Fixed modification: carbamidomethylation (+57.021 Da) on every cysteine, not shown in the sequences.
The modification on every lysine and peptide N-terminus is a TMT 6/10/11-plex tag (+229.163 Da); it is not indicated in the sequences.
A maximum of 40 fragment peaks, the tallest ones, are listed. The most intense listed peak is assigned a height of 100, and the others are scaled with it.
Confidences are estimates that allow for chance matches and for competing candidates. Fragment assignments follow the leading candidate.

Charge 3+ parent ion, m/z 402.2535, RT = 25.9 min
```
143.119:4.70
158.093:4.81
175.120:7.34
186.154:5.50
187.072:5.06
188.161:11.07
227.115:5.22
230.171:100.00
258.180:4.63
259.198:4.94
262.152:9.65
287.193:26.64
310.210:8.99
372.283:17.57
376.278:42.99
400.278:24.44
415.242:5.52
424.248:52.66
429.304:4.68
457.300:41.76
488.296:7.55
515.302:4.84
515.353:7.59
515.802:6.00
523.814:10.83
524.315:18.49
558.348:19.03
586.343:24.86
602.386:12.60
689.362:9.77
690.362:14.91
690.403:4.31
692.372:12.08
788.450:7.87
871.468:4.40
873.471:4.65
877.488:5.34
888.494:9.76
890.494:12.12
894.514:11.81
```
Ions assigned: 376.28 [y1], 310.21 [y3^2], 287.19 [b1], 400.28 [b2], 457.30 [b3], 586.34 [b4], 415.24 [b6^2], 515.35 [y2-NH3], 258.18 [y2-NH3^2], 602.39 [y3-NH3], 788.45 [y5-NH3], 259.20 [a1], 372.28 [a2], 429.30 [a3], 558.35 [a4], 230.17 [whole tag]
Suggested sequence: GLGESRK
Match confidence: 0.95
Modified residues: only the fixed ones
Molecular formula: C46[13C]8H95N13[15N]2O15
Bonds covered: 5 of 6
Source protein: Myelin protein P0 (Mpz, P27573)
Location: 239-245
Protein's organism: Mus musculus
Observed mass: 1203.739 Da

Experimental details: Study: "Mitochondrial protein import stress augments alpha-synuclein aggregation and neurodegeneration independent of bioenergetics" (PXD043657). The sample under study is from Mus musculus. Mouse model of Parkinson disease expressing A53T alpha-synuclein was compared with the same model carrying a mild mitochondrial protein import clogger (Ant1 mutant). Detergent-insoluble fractions of spinal cord were analysed by TMT proteomics to find co-aggregating mitochondrial proteins. Recorded for this sample: material: spinal cord, Triton X-100 insoluble fraction; extract: 0.5% Triton X-100 insoluble fraction. Proteins were cut into peptides with trypsin. Tandem mass spectra were obtained on Orbitrap Fusion Lumos.